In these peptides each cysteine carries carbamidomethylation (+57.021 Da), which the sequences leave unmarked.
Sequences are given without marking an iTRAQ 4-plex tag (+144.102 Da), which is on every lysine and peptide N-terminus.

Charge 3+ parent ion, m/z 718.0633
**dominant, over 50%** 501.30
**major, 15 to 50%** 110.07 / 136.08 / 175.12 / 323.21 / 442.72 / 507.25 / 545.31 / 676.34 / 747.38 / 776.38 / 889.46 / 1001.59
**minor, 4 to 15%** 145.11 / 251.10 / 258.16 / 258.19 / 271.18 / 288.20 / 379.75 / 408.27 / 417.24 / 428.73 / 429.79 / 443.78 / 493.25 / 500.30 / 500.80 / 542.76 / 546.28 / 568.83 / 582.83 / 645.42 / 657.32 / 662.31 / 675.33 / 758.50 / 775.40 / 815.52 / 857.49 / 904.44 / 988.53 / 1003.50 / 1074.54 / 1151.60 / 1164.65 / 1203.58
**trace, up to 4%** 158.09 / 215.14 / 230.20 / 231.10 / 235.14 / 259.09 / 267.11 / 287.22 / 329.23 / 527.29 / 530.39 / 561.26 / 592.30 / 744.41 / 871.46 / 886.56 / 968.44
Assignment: LKDLGADYVLTEEELR [0.99]
PTMs: only the fixed ones | Monoisotopic mass: 2151.1667 Da | Backbone bonds with an ion: 15 of 15 | Protein match: Enoyl-[acyl-carrier-protein] reductase, mitochondrial (Mecr, Q9DCS3) | Position in protein: 228-243 | Measured neutral mass: 2151.168 Da | Stretches of unproven order: none
Peak identities:
y1	175.12
y2	288.20
y3	417.24
y4	546.28
y5	675.33
y6	776.38
y7	889.46
y8	988.53
y9	1151.60
b1	258.19
b2	530.39
b3	645.42
b3 2+	323.21
b4	758.50
b4 2+	379.75
b5	815.52
b5 2+	408.27
b6	886.56
b6 2+	443.78
b7	1001.59
b7 2+	501.30
b8	1164.65
b8 2+	582.83
y1-NH3	158.09
y2-NH3	271.18
y5-H2O	657.32
y7-H2O	871.46
a1	230.20
LT internal	215.14
TE internal	231.10
EE internal	259.09
Y immonium	136.08
whole tag	145.11

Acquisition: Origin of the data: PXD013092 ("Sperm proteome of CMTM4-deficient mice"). Sampled organism(s): Mus musculus. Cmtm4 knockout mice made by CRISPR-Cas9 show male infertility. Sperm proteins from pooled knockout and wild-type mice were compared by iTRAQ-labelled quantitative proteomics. Sample details: material: sperm; itraq mix: Cmtm4 knockout and wild type. The proteins were cleaved with trypsin. These spectra were measured on Q Exactive.